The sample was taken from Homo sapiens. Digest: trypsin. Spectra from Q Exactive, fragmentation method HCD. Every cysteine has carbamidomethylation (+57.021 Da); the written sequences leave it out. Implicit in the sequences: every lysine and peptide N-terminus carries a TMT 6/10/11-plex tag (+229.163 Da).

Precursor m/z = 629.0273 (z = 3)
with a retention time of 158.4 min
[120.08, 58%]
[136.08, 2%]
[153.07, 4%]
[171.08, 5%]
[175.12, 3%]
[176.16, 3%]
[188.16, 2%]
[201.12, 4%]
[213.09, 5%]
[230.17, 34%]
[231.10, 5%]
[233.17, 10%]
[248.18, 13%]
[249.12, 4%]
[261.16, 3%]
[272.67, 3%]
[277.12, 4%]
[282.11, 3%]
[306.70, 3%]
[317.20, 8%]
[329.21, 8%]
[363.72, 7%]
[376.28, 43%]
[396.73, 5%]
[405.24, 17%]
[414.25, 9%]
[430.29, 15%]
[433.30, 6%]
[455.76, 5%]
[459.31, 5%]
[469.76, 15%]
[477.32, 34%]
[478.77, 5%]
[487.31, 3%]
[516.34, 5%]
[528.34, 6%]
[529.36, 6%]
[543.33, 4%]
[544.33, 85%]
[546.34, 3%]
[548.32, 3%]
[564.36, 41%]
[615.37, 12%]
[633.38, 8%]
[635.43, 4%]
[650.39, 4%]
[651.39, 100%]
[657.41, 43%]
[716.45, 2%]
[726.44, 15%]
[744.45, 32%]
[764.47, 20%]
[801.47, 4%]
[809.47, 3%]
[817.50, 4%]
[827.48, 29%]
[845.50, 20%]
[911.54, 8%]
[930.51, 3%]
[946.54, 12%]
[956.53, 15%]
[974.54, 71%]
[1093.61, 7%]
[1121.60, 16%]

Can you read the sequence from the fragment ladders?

Given a precursor m/z of 629.0273 and a charge of 3+, the neutral mass equals 1884.060 Da.

y ions in order from the C-terminus, measured from water plus a proton (19.018):
y1 376.28: +357.26 = K(+229.16)
y2 477.32: +101.04 = T
y3 564.36: +87.04 = S
y4 651.39: +87.03 = S
y5 764.47: +113.08 = L/I
y6 911.54: +147.07 = F
MH+ minus the last y ion: 973.53 = residues not identified by this step

b series | from N-terminus | start H+ (1.007):
b1 317.20: +316.19 = S with the terminal +229.16
b2 430.29: +113.09 = L/I
b3 544.33: +114.04 = N
b4 657.41: +113.08 = L/I
b5 744.45: +87.04 = S
b6 845.50: +101.05 = T
b7 974.54: +129.04 = E
b8 1121.60: +147.06 = F

SLNLSTEFISSTK matches; calculated mass 1884.061 Da. Caveat: nothing in these steps tells L from I.

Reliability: 0.99
Marked peaks: 120.08 (F immonium), 201.12 (int. LS), 213.09 (int. TE-H2O), 230.17 (intact tag), 231.10 (int. TE), 233.17 (int. FI-CO), 249.12 (int. EF-CO), 261.16 (int. FI), 277.12 (int. EF), 317.20 (b1), 376.28 (y1), 430.29 (b2), 459.31 (y2-H2O), 477.32 (y2), 516.34 (a3), 544.33 (b3), 546.34 (y3-H2O), 564.36 (y3), 633.38 (y4-H2O), 651.39 (y4), 657.41 (b4), 716.45 (a5), 726.44 (b5-H2O), 744.45 (b5), 764.47 (y5), 817.50 (a6), 827.48 (b6-H2O), 845.50 (b6), 911.54 (y6), 946.54 (a7), 956.53 (b7-H2O), 974.54 (b7), 1093.61 (a8), 1121.60 (b8)